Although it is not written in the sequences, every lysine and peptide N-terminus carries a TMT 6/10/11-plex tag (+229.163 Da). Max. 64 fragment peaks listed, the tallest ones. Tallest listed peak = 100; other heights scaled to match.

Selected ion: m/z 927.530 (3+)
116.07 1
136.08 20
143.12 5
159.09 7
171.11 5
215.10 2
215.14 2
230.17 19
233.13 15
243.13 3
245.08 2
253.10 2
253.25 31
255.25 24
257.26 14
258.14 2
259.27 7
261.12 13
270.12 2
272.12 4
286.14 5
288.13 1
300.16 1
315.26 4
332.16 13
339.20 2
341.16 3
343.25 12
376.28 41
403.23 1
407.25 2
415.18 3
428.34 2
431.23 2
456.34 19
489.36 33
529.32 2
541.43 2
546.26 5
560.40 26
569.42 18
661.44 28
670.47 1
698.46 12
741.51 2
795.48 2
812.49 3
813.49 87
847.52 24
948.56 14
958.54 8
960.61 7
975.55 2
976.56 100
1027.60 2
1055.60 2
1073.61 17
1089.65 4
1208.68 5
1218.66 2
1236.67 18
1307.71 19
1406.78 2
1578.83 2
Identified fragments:
136.08,immonium Y
143.12,internal-AV-CO
159.09,immonium W
171.11,internal-AV
215.10,internal-VD
215.14,internal-IE-CO
230.17,cleaved tag
233.13,internal-YP-CO
243.13,internal-IE
245.08,internal-ED
261.12,internal-YP
270.12,internal-WT-H2O
272.12,internal-VDG
286.14,internal-AVD
288.13,internal-WT
300.16,internal-GLE
315.26,a1
332.16,internal-PYA
343.25,b1
376.28,y1
415.18,internal-DGLE
428.34,a2
431.23,internal-PYAV
456.34,b2
489.36,y2
541.43,a3
546.26,internal-PYAVD
560.40,y3
569.42,b3
661.44,y4
670.47,a4
698.46,b4
795.48,b5-H2O
813.49,b5
847.52,y5
948.56,a6
958.54,b6-H2O
960.61,y6
976.56,b6
1055.60,b7-H2O
1073.61,b7
1089.65,y7
1208.68,a8
1218.66,b8-H2O
1236.67,b8
1307.71,b9
1406.78,b10
1578.83,b12
Assignment: LLIEDYPYAVDGLEIWTAIK
Probability correct: 90%
Other candidates: none close
Share of listed intensity explained: 87%
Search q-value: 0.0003
Order not shown by the fragments: D11-G12

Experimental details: Organism(s): Lathyrus oleraceus subsp. oleraceus. Conditions of this sample: material: seed protein isolate. Proteins were cut into peptides with trypsin. Data were collected on Q Exactive.